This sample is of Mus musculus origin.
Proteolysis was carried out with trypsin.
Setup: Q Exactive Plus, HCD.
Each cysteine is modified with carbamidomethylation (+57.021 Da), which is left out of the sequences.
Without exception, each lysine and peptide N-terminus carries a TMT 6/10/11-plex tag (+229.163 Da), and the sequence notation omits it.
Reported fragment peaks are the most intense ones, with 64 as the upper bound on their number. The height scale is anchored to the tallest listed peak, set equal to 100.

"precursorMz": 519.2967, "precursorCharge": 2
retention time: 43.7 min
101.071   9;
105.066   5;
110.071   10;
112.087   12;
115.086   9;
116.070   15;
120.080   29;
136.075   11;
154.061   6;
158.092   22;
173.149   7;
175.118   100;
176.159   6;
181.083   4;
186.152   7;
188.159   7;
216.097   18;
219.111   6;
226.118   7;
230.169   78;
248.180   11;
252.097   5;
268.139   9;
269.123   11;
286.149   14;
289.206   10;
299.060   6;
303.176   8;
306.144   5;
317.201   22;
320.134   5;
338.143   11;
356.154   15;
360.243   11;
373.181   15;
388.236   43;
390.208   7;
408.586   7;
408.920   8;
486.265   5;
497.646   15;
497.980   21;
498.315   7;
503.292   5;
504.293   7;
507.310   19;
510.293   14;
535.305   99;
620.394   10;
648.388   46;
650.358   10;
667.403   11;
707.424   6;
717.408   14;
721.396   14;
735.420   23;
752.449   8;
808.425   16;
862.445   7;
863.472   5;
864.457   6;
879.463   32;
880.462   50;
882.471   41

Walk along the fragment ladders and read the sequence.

From precursor m/z 519.2967 and charge 2+, the neutral mass comes to 1036.579 Da.

We read the y series from the C-terminus, starting from water plus a proton (19.018):
y1 175.118: +156.100 = R
y2 303.176: +128.058 = Q
y3 390.208: +87.032 = S
y4 503.292: +113.084 = L/I
y5 650.358: +147.066 = F
y6 721.396: +71.038 = A
MH+ exceeds the last y ion by 316.19, corresponding to S with the terminal +229.16

In the b series, reading runs from the N-terminus and begins at a proton (1.007):
b1 317.201: +316.194 = S with the terminal +229.16
b2 388.236: +71.035 = A
b3 535.305: +147.069 = F
b4 648.388: +113.083 = L/I
b5 735.420: +87.032 = S
b6 863.472: +128.052 = Q
What remains between the final b ion and the whole peptide (MH+, less water)? 156.10 = R

The peptide comes out as SAFLSQR, calculated mass 1036.587 Da. Note that the steps do not separate L from I.

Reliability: near certain
Peak assignments:
| m/z | ion |
|---|---|
| 175.118 | y1+ |
| 303.176 | y2+ |
| 390.208 | y3+ |
| 503.292 | y4+ |
| 650.358 | y5+ |
| 721.396 | y6+ |
| 317.201 | b1+ |
| 388.236 | b2+ |
| 535.305 | b3+ |
| 648.388 | b4+ |
| 735.420 | b5+ |
| 863.472 | b6+ |
| 158.092 | y1-NH3+ |
| 286.149 | y2-NH3+ |
| 373.181 | y3-NH3+ |
| 486.265 | y4-NH3+ |
| 717.408 | b5-H2O+ |
| 289.206 | a1+ |
| 360.243 | a2+ |
| 507.310 | a3+ |
| 620.394 | a4+ |
| 707.424 | a5+ |
| 510.293 | precursor-H2O++ |
| 216.097 | internal SQ |
| 219.111 | internal AF |
| 101.071 | imm(Q) |
| 112.087 | imm(R-NH3) |
| 120.080 | imm(F) |
| 230.169 | intact tag |